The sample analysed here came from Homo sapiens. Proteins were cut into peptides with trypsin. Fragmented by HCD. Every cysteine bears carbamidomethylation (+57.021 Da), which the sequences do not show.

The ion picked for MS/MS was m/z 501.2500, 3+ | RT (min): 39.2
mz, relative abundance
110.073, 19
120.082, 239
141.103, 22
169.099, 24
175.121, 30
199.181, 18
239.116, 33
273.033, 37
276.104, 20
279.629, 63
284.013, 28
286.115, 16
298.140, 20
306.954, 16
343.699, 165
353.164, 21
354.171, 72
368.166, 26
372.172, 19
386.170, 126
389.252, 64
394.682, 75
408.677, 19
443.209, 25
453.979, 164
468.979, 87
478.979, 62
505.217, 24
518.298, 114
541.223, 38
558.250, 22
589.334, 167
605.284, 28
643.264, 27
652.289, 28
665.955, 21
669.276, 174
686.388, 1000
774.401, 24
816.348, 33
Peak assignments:
175.121	y1 +R
389.252	y3 +LT
518.298	y4 +E
589.334	y5 +A
686.388	y6 +P
343.699	y6^2+
541.223	b5
669.276	b6 +Q
816.348	b7 +F
408.677	b7^2+
605.284	b11-17^2+
141.103	PA-28 internal
169.099	PA internal
276.104	M[Oxidation]Q internal
298.140	PAE internal
110.073	immonium H
120.082	immonium F
Ranked matches:
1. GQHAM[Oxidation]QFPAELTR	secure
PTMs: oxidation on M5
Calculated mass: 1500.7143 Da
Matched intensity: 68%
Backbone bonds with an ion: 7 of 12
Observed mass: 1500.728 Da
Order not fixed by the main ion series: G1-M5, L11-T12